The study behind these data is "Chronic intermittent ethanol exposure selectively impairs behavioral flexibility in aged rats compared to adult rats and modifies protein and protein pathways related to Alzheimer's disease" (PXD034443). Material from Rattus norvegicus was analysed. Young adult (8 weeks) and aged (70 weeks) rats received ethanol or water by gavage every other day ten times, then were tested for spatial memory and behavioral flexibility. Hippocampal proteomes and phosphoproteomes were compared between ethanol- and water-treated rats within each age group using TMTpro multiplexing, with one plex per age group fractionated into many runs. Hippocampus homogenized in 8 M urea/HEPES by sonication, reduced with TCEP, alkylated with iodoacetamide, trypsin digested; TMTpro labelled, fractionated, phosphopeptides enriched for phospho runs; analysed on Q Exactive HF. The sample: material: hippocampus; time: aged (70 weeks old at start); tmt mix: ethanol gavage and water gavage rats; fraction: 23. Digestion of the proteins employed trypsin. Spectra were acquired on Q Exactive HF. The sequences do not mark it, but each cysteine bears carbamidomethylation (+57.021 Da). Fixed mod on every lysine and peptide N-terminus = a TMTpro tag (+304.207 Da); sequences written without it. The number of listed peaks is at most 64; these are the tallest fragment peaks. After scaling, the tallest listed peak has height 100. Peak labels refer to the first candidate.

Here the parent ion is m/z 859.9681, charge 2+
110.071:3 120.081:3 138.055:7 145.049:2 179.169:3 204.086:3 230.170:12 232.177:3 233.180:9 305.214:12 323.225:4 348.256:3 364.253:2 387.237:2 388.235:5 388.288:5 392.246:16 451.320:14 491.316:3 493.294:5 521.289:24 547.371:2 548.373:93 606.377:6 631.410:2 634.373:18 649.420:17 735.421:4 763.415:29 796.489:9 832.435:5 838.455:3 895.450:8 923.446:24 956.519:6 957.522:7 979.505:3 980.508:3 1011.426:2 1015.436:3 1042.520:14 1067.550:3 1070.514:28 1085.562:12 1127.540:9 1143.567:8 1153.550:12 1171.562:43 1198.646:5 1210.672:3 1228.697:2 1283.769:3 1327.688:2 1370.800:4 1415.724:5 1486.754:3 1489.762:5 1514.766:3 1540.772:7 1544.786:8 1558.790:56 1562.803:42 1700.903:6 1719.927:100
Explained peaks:
548.373,y2
1171.562,b7
763.415,b4
1070.514,b6
521.289,b2
923.446,b5
634.373,b3
649.420,y3
392.246,b1
451.320,y1
1042.520,a6
305.214,whole tag
1085.562,y6
1153.550,b7-H2O
796.489,y4
895.450,a5
1143.567,a7
957.522,y5 13C
606.377,a3
956.519,y5
493.294,a2
1198.646,y7
735.421,a4
1067.550,y6-H2O
120.081,imm(F)
364.253,a1
631.410,y3-H2O
1327.688,y8
Match: SEIECFTPK
Est. probability: 0.99
Alternatives: none found
PTMs: only the fixed ones
Elemental formula: C64[13C]14H125N13[15N]4O23S
Monoisotopic mass: 1717.9206 Da
Intensity explained: 55%
Bond coverage: 8 of 8
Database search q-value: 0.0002
From protein: Metabotropic glutamate receptor 5 (Grm5, P31424)
Protein positions: 887-895
Species: Rattus norvegicus
Stretches of unproven order: none